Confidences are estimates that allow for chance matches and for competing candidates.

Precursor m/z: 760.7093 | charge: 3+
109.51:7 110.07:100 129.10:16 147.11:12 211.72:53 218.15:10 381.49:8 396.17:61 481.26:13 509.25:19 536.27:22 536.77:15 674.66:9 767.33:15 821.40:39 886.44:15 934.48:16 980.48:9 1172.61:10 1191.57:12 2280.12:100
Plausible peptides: {"[Gln->pyro-Glu]-QFHIEEIDLTHLTGSEQTAK": "fairly confident"}
Theoretical neutral mass: 2279.1070 Da
Precursor mass error: -0.4 ppm
Backbone bonds with an ion: 9 of 19
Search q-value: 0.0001
Protein: Surfactin synthase subunit 3 (srfAC, Q08787)
Residues: 87-106
Neutral mass: 2279.106 Da
Ion assignments: 110.07 imm. H, 129.10 y1-H2O, 147.11 y1, 218.15 y2, 396.17 b3, 509.25 b4, 536.27 y10++, 767.33 b6, 821.40 y8, 886.44 y16++, 934.48 y9, 1172.61 y11, 1191.57 b10-H2O, 2280.12 parent

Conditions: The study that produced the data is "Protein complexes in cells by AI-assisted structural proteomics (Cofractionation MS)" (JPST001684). Source species: Bacillus subtilis subsp. subtilis str. 168. Experimental condition: strain: 168. The digestion used trypsin. Acquisition was done on Q Exactive.